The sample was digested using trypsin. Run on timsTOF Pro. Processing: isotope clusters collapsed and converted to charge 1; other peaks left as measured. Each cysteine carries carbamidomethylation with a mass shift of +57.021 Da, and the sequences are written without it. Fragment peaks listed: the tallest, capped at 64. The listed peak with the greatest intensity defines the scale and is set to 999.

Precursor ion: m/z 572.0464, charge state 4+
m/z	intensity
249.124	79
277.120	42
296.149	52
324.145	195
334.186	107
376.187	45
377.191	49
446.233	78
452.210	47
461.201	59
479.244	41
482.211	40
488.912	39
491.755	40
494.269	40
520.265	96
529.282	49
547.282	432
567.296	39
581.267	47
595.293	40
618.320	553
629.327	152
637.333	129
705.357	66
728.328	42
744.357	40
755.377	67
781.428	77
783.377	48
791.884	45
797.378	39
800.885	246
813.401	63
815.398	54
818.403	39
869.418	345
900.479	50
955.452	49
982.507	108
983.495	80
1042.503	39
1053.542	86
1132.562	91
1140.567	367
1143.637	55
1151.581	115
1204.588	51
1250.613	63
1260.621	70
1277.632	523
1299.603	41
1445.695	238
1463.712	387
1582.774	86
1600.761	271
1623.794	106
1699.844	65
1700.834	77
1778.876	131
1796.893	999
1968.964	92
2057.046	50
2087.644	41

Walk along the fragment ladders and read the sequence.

For the precursor at m/z 572.0464 in charge state 4+, the neutral mass is 2284.156 Da.

y series | from C-terminus | start H2O + H+ (19.018):
y ion 446.233: +427.215 = residues left unassigned
y ion 547.282: +101.049 = T
y ion 618.320: +71.038 = A
y ion 755.377: +137.057 = H
y ion 869.418: +114.041 = tentatively N, or G + G
y ion 982.507: +113.089 = L/I
y ion 1053.542: +71.035 = A
y ion 1140.567: +87.025 = S
y ion 1277.632: +137.065 = H
y ion 1463.712: +186.080 = W
y ion 1600.761: +137.049 = H
y ion 1699.844: +99.083 = V
y ion 1796.893: +97.049 = P
y ion 2057.046: +260.153 = a gap that could be F + L/I
The whole peptide (MH+) lies 228.12 above the last y ion, matching a gap that could be D + L/I, or E + V

The steps fix {228.12}{260.153}PVHWHSAL{114.041}HAT{427.215}, where a mass stands for residues that they leave open. Read L as L or I.

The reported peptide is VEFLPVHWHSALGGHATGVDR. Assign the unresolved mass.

228.12 Da is VE, whose residues add up to 228.111.
260.153 Da is FL, whose residues add up to 260.152.
114.041 Da is GG, whose residues add up to 114.043.
427.215 Da is GVDR, whose residues add up to 427.218.
Total: 2284.150 Da calculated, 2284.156 Da from the precursor.

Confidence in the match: confident
Fragment annotation: 1796.893 (y17) | 618.320 (y6) | 1277.632 (y13) | 547.282 (y5) | 1463.712 (y14) | 1140.567 (y12) | 869.418 (y9) | 1600.761 (y15) | 800.885 (y15²⁺) | 1445.695 (y14-H2O) | 324.145 (internal HW) | 1778.876 (y17-H2O) | 637.333 (y18³⁺) | 982.507 (y10) | 334.186 (internal PVH) | 520.265 (internal PVHW) | 1053.542 (y11) | 1582.774 (y15-H2O) | 249.124 (internal EF-CO) | 446.233 (y4) | 1700.834 (y16 M+1) | 1260.621 (y13-NH3) | 755.377 (y7) | 1699.844 (y16) | 461.201 (internal HWH) | 296.149 (internal HW-CO) | 2057.046 (y19) | 376.187 (b3) | 791.884 (y15-H2O²⁺) | 277.120 (internal EF) | 491.755 (y10²⁺) | 482.211 (internal WHSA) | 744.357 (internal PVHWHS)